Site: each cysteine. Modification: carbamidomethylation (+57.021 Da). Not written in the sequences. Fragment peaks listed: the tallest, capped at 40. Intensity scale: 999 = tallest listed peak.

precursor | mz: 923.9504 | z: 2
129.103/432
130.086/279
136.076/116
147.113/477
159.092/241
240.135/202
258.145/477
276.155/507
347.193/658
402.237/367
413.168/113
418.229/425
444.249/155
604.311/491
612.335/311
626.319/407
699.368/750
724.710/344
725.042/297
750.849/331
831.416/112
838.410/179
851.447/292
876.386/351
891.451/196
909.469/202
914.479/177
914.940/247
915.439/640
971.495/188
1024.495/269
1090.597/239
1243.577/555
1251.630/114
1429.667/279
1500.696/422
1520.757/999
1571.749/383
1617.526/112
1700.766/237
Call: GNYDAAQRGPGGVWAAEK
Est. probability: 0.99
Runners-up: none in contention
Modified residues: none | Theoretical neutral mass: 1845.8758 Da | Intensity explained: 65%
Peaks accounted for: 699.368 y(14)++, 347.193 y(3), 915.439 precursor-NH3++, 1243.577 b(13), 276.155 y(2), 604.311 y(5), 258.145 y(2)-H2O, 147.113 y(1), 129.103 y(1)-H2O, 418.229 y(4), 1500.696 b(15), 1571.749 b(16), 876.386 b(8), 750.849 b(15)++, 130.086 y(1)-NH3, 1429.667 b(14), 914.940 precursor-H2O++, 159.092 immonium W, 1700.766 b(17), 971.495 y(10), 838.410 y(16)++, 914.479 y(9), 136.076 immonium Y

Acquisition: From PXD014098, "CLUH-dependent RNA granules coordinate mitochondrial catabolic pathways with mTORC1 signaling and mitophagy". The sample originates from Mus musculus. Sample details: material: primary hepatocytes; genotype: liver-specific Cluh knockout. The digesting enzyme was trypsin. MS/MS on Q Exactive, fragmentation by HCD.